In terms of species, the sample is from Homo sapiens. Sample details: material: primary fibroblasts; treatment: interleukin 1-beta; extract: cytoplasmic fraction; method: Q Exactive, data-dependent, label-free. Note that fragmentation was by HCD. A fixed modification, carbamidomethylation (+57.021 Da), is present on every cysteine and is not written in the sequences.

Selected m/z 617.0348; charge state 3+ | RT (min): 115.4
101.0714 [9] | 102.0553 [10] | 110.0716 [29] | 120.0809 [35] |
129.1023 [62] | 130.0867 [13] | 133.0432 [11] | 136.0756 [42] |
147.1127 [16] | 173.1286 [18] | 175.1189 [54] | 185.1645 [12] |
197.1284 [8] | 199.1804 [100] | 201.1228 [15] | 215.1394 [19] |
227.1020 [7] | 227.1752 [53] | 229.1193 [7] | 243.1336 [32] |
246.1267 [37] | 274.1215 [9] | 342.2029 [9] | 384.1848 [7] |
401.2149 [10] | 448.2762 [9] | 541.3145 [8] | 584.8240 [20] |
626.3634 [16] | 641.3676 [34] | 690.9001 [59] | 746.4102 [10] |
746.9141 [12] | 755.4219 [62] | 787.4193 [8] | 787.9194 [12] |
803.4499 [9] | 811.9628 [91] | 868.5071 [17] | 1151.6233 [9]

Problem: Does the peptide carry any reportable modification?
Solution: No modification to report.

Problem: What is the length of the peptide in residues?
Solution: It contains 16 residues.

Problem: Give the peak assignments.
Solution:
ion	m/z
y1	175.1189
y3	401.2149
y5	626.3634
y7²⁺	448.2762
y9²⁺	541.3145
y10²⁺	584.8240
y11²⁺	641.3676
y12²⁺	690.9001
y13²⁺	755.4219
y14²⁺	811.9628
y15²⁺	868.5071
b2	227.1752
y3-NH3	384.1848
y10-NH3	1151.6233
y13-H2O²⁺	746.4102
y13-NH3²⁺	746.9141
y14-NH3²⁺	803.4499
a2	199.1804
int. IS-CO	173.1286
int. IS	201.1228
int. LE-CO	215.1394
int. PE	227.1020
int. EV	229.1193
int. LE	243.1336
int. LEV	342.2029
immonium E	102.0553

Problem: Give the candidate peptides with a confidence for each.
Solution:
* LLLEVISGERLPKPER (prob. 0.99)